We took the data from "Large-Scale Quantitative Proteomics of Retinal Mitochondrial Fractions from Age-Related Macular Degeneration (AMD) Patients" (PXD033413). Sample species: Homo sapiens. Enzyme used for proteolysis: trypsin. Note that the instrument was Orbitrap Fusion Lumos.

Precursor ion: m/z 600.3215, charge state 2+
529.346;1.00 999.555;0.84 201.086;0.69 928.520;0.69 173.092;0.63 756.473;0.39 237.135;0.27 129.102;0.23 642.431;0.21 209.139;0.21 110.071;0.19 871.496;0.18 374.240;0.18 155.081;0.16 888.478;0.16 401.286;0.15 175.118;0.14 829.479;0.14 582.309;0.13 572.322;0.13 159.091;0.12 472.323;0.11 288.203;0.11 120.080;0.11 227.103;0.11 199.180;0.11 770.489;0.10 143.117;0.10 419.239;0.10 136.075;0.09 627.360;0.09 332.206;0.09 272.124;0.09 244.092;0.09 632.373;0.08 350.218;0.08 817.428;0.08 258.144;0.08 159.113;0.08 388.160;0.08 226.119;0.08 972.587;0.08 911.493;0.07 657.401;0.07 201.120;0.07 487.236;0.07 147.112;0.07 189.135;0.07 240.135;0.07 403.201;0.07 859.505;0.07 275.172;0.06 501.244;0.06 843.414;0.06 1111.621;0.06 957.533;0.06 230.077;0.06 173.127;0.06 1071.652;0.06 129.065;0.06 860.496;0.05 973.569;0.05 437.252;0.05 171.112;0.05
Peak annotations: 189.135 (y_1); 288.203 (y_2); 401.286 (y_3); 472.323 (y_4); 529.346 (y_5); 642.431 (y_6); 756.473 (y_7); 871.496 (y_8); 928.520 (y_9); 999.555 (y_10); 201.086 (b_2); 272.124 (b_3); 911.493 (y_9-NH3); 173.092 (a_2); 129.065 (int(AG)); 143.117 (int(LG-CO)); 171.112 (int(LG)); 230.077 (int(DN)); 244.092 (int(AGD))
Assignment: AEAGDNLGALVR[Methyl]
Certainty: 0.80
Observed mass: 1198.628 Da